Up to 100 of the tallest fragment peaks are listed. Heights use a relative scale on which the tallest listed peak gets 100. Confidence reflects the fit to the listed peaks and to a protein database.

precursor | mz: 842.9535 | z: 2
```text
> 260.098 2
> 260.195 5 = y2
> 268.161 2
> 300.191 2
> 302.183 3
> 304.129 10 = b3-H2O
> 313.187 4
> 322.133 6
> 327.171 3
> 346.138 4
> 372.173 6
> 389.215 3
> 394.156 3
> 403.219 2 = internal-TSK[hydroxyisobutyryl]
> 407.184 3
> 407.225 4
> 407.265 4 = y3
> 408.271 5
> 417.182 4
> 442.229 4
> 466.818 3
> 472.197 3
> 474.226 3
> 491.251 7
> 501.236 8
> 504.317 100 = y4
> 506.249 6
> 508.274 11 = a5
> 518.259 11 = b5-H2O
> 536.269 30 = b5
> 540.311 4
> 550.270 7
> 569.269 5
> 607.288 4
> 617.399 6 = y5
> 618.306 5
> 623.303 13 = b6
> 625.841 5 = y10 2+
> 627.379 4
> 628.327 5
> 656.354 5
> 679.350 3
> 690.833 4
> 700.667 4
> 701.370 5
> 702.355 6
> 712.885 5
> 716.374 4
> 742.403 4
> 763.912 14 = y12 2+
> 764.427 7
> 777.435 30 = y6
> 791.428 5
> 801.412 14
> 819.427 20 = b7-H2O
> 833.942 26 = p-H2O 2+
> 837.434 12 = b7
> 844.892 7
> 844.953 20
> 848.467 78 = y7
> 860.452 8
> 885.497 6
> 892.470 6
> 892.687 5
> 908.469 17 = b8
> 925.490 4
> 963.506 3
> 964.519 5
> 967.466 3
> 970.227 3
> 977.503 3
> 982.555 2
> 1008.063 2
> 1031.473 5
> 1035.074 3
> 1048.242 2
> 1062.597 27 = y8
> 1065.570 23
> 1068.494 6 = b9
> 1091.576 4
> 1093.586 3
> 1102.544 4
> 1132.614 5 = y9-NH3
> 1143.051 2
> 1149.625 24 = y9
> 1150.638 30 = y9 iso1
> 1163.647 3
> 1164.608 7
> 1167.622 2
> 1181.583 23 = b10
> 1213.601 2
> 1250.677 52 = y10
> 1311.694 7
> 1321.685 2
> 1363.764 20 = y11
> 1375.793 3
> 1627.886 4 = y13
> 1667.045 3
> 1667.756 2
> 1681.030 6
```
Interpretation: GTYLTSK[hydroxyisobutyryl]AC[Carbamidomethyl]IPFLK
How sure: 0.90
PTMs: hydroxyisobutyrylation on K7 and carbamidomethylation on C9 | Chemical formula: C78H125N17O22S | Monoisotopic mass: 1683.8906 Da | Cleavages seen: 12 of 13 | Precursor neutral mass: 1683.892 Da

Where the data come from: Species sampled: Mus musculus. The sample: material: kidney. Digest: trypsin. Mass spectrometer: timsTOF Pro. The peak lists were processed by MaxQuant, which moves fragments of known charge to their 1+ m/z.